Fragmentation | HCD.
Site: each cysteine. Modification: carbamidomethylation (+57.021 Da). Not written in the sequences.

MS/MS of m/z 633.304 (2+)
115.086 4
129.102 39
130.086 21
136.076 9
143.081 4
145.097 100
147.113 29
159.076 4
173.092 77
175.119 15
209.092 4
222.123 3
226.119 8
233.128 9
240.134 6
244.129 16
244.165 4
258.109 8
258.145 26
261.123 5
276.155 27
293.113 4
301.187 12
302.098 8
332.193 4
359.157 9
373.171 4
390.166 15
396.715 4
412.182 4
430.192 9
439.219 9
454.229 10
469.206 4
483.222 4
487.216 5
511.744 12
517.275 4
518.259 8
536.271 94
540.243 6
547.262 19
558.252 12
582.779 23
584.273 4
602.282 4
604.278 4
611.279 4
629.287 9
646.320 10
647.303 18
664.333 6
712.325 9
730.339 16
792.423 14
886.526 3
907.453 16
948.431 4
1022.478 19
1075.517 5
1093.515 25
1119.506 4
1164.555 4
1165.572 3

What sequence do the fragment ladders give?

The neutral mass is 1264.593 Da for the 2+ precursor at m/z 633.304.

y ladder as read from the C-terminus, with water plus a proton (19.018) as the base:
y1 147.113: +128.095 = K
y2 276.155: +129.042 = E
y3 439.219: +163.064 = Y
y4 536.271: +97.052 = P
y5 664.333: +128.062 = Q
y6 792.423: +128.090 = K
y7 907.453: +115.030 = D
y8 1022.478: +115.025 = D
y9 1093.515: +71.037 = A
y10 1164.555: +71.040 = A
Gap between the last y ion and the whole peptide (MH+): 101.05 = T

Here is the b series, read from the N-terminus and starting from a proton (1.007):
b2 173.092: +172.085 = a gap, perhaps A + T
b3 244.129: +71.037 = A
b4 359.157: +115.028 = D
b6 602.282: +243.125 = a gap, perhaps D + K, or R + S
b7 730.339: +128.057 = Q
b? 1119.506: +389.167 = residues not identified by this step
Taking water and the last b ion from MH+ leaves 128.08 = K

The matched sequence, TAADDKQPYEK, has a theoretical mass of 1264.594 Da.

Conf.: secure
Fragment annotation:
147.11 y1
276.16 y2
439.22 y3
536.27 y4
664.33 y5
792.42 y6
396.72 y6++
907.45 y7
454.23 y7++
1022.48 y8
511.74 y8++
1093.52 y9
547.26 y9++
1164.56 y10
582.78 y10++
173.09 b2
244.13 b3
359.16 b4
602.28 b6
730.34 b7
1119.51 b10
129.10 y1-H2O
130.09 y1-NH3
258.15 y2-H2O
518.26 y4-H2O
646.32 y5-H2O
647.30 y5-NH3
226.12 b3-H2O
584.27 b6-H2O
712.33 b7-H2O
487.22 b9-NH3++
145.10 a2
115.09 internal AA-CO
143.08 internal AA
233.13 internal PY-CO
258.11 internal AAD
261.12 internal PY
293.11 internal YE
302.10 internal ADD
390.17 internal PYE
430.19 internal ADDK
517.28 internal KQPY
136.08 Imm-Y